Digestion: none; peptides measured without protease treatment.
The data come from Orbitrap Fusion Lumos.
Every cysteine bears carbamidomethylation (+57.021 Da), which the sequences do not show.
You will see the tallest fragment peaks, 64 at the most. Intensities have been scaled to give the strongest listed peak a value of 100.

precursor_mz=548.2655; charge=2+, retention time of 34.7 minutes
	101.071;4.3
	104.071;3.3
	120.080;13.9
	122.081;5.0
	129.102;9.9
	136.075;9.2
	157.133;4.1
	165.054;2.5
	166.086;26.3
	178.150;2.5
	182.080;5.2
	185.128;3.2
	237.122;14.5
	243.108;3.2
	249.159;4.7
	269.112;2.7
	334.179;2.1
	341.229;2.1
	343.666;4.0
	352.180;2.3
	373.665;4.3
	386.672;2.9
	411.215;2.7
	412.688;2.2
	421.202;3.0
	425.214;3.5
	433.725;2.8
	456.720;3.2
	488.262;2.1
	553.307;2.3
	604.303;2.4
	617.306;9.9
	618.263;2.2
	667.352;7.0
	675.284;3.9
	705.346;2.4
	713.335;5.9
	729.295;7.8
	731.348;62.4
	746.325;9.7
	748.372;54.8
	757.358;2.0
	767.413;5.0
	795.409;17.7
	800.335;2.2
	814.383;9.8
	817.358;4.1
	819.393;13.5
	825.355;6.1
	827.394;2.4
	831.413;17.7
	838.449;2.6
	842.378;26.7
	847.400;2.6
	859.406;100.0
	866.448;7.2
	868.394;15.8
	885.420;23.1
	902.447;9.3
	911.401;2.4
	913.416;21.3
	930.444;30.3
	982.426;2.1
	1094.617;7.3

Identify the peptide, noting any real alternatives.
LARM(+15.99)ENQAF
Estimated confidence: almost certain, 99%
Also possible: none in contention

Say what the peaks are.
y1 (166.086), y2 (237.122), y7 (911.401), b2 (185.128), b3 (341.229), b4 (488.262), b5 (617.306), b6 (731.348), b7 (859.406), b8 (930.444), y7-CH4SO (847.400), b5-CH4SO (553.307), b6-CH4SO (667.352), b6-H2O (713.335), b7-CH4SO (795.409), b7-NH3 (842.378), b7-H2O++ (421.202), b8-CH4SO (866.448), b8-NH3 (913.416), b8-H2O++ (456.720), a2 (157.133), a7 (831.413), a8 (902.447), internal NQ (243.108), imm. Q (101.071), imm. F (120.080)

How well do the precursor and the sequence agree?
By calculation the m/z is 548.2662, which means an error of -1.3 ppm.